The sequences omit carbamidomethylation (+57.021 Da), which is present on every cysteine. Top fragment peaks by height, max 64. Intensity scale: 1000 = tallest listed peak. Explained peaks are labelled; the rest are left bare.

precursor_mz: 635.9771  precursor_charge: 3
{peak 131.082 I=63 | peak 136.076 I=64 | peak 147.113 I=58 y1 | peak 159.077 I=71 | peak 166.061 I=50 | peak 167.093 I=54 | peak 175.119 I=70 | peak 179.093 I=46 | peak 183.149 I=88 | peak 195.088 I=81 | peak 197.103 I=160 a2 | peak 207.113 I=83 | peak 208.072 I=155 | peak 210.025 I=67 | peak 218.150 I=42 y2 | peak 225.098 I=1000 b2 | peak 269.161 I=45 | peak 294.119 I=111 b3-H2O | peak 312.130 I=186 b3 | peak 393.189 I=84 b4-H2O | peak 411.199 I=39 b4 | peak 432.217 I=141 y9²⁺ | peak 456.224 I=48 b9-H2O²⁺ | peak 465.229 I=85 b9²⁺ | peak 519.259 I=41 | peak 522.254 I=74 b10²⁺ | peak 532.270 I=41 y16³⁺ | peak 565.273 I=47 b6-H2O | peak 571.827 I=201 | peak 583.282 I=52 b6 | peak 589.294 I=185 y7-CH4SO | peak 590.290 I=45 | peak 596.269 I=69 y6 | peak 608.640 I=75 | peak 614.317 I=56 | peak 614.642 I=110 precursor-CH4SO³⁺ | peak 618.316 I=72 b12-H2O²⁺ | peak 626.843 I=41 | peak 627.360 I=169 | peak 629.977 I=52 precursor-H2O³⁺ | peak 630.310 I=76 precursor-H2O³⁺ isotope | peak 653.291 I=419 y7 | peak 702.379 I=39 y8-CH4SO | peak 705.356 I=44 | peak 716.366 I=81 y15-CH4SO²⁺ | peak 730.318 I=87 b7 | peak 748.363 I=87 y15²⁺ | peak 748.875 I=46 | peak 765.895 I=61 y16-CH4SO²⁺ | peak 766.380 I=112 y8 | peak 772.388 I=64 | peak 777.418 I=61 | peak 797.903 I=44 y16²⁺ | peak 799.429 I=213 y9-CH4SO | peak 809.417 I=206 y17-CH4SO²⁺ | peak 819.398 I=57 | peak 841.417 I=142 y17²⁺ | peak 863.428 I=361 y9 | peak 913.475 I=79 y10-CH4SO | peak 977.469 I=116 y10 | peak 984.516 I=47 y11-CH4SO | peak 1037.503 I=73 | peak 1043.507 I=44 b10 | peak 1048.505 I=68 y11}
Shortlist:
* SHSVTAM[+15.9949]KANPLGGSSM[+15.9949]AK (0.99)
Modified residues: oxidation on M7 and oxidation on M17
Theoretical neutral mass: 1904.9084 Da
Error: +0.5 ppm
Bond coverage: 13 of 18
Protein match: Ribosomal protein S23, component of cytosolic 80S ribosome and 40S small subunit (Esi_0274_0035, D7FUM9)
Species: Ectocarpus siliculosus

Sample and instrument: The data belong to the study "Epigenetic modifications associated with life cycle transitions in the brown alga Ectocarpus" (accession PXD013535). Sample: Ectocarpus siliculosus. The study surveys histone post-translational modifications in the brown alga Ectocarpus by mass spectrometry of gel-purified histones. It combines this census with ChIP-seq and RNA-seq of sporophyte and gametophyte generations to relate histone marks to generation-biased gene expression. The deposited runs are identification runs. Experimental condition: strain: Ec32; material: histones from isolated nuclei; extract: acid-extracted histones, SDS-PAGE gel band, protease digest. Protease: trypsin. The instrument was Q Exactive HF-X, and the fragmentation method was HCD.